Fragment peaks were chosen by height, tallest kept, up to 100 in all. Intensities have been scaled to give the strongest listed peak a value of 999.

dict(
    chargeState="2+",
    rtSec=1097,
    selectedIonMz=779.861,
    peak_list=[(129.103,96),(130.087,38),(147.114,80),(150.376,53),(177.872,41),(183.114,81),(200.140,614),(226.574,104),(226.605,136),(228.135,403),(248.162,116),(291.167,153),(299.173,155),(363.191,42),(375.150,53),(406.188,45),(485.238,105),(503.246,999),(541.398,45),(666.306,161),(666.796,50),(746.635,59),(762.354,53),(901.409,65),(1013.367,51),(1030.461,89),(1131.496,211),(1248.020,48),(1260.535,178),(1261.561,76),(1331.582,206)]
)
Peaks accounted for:
y_1 +K: 147.114
y_2 +T: 248.162
y_3 +D: 363.191
y_7: 901.409
y_8 +E: 1030.461
y_9 +T: 1131.496
y_10 +E: 1260.535
y_11 +A: 1331.582
b_2 +NL: 228.135
b_3 +A: 299.173
y_1-H2O: 129.103
y_1-NH3: 130.087
a_2: 200.140
Putative peptide: NLAETESC(cam)YKDTK (confidence 99%)
Elemental formula: C64H103N17O26S
Share of listed intensity explained: 50%

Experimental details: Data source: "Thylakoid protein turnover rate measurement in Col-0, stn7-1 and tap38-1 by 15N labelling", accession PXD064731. Origin (species): Arabidopsis thaliana. Sample conditions: strain: Col-0; genotype: wild type; treatment: 15N metabolic labelling. Cleaved with trypsin. MS instrument: Orbitrap Exploris 240 | fragmentation: HCD.